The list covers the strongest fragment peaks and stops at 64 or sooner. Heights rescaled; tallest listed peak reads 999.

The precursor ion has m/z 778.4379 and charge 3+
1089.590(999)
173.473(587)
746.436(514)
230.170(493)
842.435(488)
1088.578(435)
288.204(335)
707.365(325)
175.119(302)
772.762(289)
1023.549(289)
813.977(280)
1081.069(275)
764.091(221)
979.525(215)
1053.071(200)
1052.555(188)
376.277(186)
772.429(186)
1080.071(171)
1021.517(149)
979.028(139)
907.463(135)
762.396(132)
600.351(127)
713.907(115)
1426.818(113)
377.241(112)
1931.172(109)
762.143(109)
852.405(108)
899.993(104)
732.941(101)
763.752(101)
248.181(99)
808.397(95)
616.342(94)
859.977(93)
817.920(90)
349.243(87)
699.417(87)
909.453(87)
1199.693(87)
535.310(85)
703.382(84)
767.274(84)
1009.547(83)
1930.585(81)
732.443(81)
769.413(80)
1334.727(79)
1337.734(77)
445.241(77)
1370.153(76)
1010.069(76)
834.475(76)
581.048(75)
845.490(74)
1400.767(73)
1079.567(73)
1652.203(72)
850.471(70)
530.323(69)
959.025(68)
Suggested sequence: (tmt)-FSAGDTVNIK(tmt)PEQAELR
Confidence: 99%
Other contenders: -
Mods: a TMT 6/10/11-plex tag on the N-terminus and a TMT 6/10/11-plex tag on K10 | Molecular formula: C97[13C]8H171N25[15N]2O32 | Error: +5.4 ppm | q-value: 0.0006 | Precursor neutral mass: 2332.292 Da | Order not shown by the fragments: S2-A3, G4-D5, P11-E12, Q13-A14
Peak identities: 175.119 [y1], 288.204 [y2], 616.342 [y5], 842.435 [y7], 1199.693 [y8], 600.351 [y8++], 1426.818 [y10], 713.907 [y10++], 813.977 [y12++], 899.993 [y14++], 979.028 [y16++], 377.241 [b1], 535.310 [b3], 707.365 [b5], 808.397 [b6], 907.463 [b7], 1021.517 [b8], 746.436 [b10++], 959.025 [b14++], 1023.549 [b15++], 1080.071 [b16++], 850.471 [b12-H2O++], 349.243 [a1], 772.429 [parent-H2O+++], 772.762 [parent-NH3+++], 230.170 [intact tag], 979.525 [y16++ 13C]

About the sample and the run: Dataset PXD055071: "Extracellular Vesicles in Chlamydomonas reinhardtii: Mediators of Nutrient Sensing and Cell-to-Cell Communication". The sample under study is from Chlamydomonas reinhardtii. The study examines extracellular vesicles released by the green microalga Chlamydomonas reinhardtii at different growth stages and under nitrogen depletion. EV proteomes were compared across logarithmic growth, nitrogen depletion and plateau (stationary) stage cultures, each in triplicate. Sample details: material: extracellular vesicles from culture medium. Proteolysis was carried out with trypsin. Acquired on Orbitrap Fusion with HCD.